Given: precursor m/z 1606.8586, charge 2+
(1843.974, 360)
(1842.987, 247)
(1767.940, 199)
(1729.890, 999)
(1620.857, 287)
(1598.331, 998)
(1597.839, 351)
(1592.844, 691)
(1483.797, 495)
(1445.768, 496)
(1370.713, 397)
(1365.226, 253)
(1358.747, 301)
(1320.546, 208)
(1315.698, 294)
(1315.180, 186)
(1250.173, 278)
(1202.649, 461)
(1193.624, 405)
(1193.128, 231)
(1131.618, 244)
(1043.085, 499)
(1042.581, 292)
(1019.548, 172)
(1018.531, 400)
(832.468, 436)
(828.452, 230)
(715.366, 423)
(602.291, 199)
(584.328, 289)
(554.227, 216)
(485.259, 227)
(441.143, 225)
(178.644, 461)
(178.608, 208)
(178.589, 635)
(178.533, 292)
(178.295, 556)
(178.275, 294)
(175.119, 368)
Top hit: LIEEVMIGEDKLIHFSGVALGEAC[Carbamidomethyl]TIVLR (99%)
PTMs: carbamidomethylation on C24 | Elemental formula: C143H238N36O43S2 | Theoretical neutral mass: 3211.6985 Da | Mass error: +1.3 ppm | Share of listed intensity explained: 69% | Bonds covered: 15 of 28 | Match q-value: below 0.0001 | Protein match: T-complex protein 1 subunit beta (Cct2, P80314) | Species: Mus musculus | Neutral mass: 3211.703 Da | Order not shown by the fragments: L1-E4, G8-D10, K11-L12, G17-V18, G21-E22, A23-L28
Ions assigned: y16+ (1729.890) | p-NH3++ (1598.331) | y15+ (1592.844) | y19++ 13C (1043.085) | y14+ (1445.768) | b13+ (1483.797) | y11+ (1202.649) | y7+ (832.468) | b6+ (715.366) | y22++ 13C (1193.624) | y9+ (1018.531) | b12+ (1370.713) | y1+ (175.119) | p-H2O++ (1597.839) | y13+ (1358.747) | y19++ (1042.581) | b5+ (584.328) | b14+ (1620.857) | y17+ (1842.987) | y10+ (1131.618) | y22++ (1193.128) | b7+ (828.452) | b4+ (485.259) | b15+ (1767.940) | y24++ (1315.180)

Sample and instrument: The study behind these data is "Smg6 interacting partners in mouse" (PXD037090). The sample material stems from Mus musculus. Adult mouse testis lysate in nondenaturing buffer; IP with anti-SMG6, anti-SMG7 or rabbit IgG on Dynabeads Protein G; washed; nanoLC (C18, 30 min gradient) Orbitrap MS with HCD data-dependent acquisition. Sample conditions: material: chromatoid body from testis; genotype: Smg6 germ-cell conditional knockout (Ngn3-Cre); extract: DDX4 immunoprecipitation (chromatoid body isolation). Proteolytic enzyme: trypsin. MS/MS on LTQ Orbitrap Elite, fragmentation by HCD.